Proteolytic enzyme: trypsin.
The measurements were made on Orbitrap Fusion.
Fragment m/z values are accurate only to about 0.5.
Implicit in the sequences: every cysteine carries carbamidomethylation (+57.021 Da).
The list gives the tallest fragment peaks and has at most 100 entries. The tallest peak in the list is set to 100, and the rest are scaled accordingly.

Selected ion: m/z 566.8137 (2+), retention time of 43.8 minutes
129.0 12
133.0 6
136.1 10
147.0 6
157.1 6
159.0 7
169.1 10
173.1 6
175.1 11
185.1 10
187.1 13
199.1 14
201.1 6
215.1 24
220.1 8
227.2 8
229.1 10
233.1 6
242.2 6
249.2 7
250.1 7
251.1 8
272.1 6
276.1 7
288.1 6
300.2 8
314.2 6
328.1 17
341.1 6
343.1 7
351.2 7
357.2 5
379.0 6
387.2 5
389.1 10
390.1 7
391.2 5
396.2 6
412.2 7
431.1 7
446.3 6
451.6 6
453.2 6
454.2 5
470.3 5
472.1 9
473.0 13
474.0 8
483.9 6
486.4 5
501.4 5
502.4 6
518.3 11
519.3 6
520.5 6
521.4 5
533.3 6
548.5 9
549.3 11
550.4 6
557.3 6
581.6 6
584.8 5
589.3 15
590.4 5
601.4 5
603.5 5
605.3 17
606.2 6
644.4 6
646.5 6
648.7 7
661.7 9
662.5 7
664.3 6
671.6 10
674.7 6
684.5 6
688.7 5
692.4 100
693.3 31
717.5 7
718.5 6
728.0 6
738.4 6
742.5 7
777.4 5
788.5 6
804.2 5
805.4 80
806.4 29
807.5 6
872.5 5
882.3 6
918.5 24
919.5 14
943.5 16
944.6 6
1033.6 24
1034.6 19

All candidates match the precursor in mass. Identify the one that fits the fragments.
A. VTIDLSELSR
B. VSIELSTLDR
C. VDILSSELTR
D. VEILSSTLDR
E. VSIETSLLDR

C

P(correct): 99%
Annotated peaks: y6 at 692.4, y7 at 805.4, y6 isotope at 693.3, y7 isotope at 806.4, b2 at 215.1, y9 at 1033.6, y8 at 918.5, y9 isotope at 1034.6, y5 at 605.3, b3 at 328.1, y8 isotope at 919.5, a2 at 187.1, y1 at 175.1, y4 at 518.3, y3 at 389.1, a3 at 300.2, y2 at 276.1, y1-H2O at 157.1, y5 isotope at 606.2